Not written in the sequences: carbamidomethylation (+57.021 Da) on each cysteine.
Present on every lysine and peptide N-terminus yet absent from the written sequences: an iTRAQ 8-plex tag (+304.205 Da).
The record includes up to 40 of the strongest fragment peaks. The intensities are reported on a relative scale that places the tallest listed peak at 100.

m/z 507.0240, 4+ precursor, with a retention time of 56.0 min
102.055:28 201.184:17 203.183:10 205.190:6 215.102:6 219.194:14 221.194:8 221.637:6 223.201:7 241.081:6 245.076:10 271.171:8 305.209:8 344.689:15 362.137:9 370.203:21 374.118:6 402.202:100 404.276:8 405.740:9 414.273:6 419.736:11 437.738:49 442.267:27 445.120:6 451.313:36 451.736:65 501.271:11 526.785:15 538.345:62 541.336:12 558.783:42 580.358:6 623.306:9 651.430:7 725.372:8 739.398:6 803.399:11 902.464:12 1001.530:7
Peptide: HVM[+15.9949]DVVDEELSK, 99%
PTMs: oxidation on M3
Theoretical neutral mass: 2024.0710 Da
Precursor error: -2.0 ppm
Share of listed intensity explained: 72%
Cleavages seen: 11 of 11
From protein: Lon protease homolog, mitochondrial (Lonp1, Q924S5)
Precursor neutral mass: 2024.067 Da
Order not shown by the fragments: none
Fragment assignments: b4^2 402.202, b5^2 451.736, y2 538.345, b7^2 558.783, y1 451.313, immonium E 102.055, b1 442.267, b3^2 344.689, b2 541.336, b5 902.464, b6^2 501.271, b4 803.399, int(DE) 245.076, int(VM[+15.9949]D) 362.137, b8^2 623.306, b2^2 271.171, intact tag 305.209, y3 651.430, b6 1001.530, a1 414.273, int(DV) 215.102, b4-64 739.398, b1^2 221.637, int(DEE) 374.118

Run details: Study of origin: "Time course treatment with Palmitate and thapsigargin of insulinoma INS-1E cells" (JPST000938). The sample was sourced from Rattus rattus. Protease used: trypsin. Instrument: LTQ Orbitrap Velos, HCD.